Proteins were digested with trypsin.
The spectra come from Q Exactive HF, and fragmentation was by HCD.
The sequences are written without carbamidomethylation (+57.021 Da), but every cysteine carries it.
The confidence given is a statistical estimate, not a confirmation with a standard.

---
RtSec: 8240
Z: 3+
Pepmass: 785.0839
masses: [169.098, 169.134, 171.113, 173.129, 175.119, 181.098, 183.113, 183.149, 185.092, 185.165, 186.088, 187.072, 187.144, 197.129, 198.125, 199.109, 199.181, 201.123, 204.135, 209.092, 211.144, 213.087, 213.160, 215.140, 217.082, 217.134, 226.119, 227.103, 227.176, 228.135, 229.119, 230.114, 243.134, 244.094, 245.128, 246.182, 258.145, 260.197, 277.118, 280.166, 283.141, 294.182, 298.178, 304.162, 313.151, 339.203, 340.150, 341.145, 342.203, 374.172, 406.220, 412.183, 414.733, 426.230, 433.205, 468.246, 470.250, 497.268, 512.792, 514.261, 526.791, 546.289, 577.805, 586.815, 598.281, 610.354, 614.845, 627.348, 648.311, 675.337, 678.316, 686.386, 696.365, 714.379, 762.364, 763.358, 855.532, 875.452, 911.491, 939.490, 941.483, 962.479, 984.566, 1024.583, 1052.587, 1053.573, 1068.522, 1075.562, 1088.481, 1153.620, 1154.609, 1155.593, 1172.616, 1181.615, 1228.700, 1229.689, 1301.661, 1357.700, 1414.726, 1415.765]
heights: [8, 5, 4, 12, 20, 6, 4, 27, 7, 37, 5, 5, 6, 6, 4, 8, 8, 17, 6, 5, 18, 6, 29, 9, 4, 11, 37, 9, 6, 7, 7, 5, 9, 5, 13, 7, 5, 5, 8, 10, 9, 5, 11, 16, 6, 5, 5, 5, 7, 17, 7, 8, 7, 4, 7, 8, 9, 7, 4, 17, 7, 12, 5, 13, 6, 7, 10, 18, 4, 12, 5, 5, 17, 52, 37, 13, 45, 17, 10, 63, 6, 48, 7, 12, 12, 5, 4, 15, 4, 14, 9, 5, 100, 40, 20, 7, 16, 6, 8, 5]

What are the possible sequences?
LREDISPQIEPLSISEIEER, probability 99%

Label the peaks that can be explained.
internal IS-CO at 173.129, y1+ at 175.119, internal IS-H2O at 183.113, internal PL-CO at 183.149, internal SP at 185.092, internal PQ-CO at 198.125, internal EP-CO at 199.109, internal IS at 201.123, internal EP-H2O at 209.092, internal PL at 211.144, internal IE-CO at 215.140, internal SE at 217.082, internal PQ at 226.119, internal EP at 227.103, internal DI at 229.119, internal IE at 243.134, internal ISP-H2O at 280.166, internal ISP at 298.178, y2+ at 304.162, internal SPQ at 313.151, internal PQI at 339.203, b7++ at 406.220, y3+ at 433.205, internal PQIE at 468.246, b8++ at 470.250, b4+ at 514.261, b9++ at 526.791, y4+ at 546.289, y10-H2O++ at 577.805, y10++ at 586.815, b5+ at 627.348, y5+ at 675.337, a6+ at 686.386, b6-H2O+ at 696.365, b6+ at 714.379, y6+ at 762.364, y7+ at 875.452, y16-H2O++ at 911.491, b8+ at 939.490, y8+ at 962.479, y9+ at 1075.562, a10+ at 1153.620, y10-H2O+ at 1154.609, y10-NH3+ at 1155.593, y10+ at 1172.616, b10+ at 1181.615, y11+ at 1301.661

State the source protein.
FYVE-type domain-containing protein (zfyv-19, Q21938, Caenorhabditis elegans), residues 143 to 162.

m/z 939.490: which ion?
What appears at m/z 939.490 is b8+, namely the first 8 residues (LREDISPQ), charge 1+.

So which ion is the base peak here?
Ion y10+ is the peak at m/z 1172.616: the last 10 residues (PLSISEIEER), charge 1+.

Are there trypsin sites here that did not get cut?
1 found, after R2.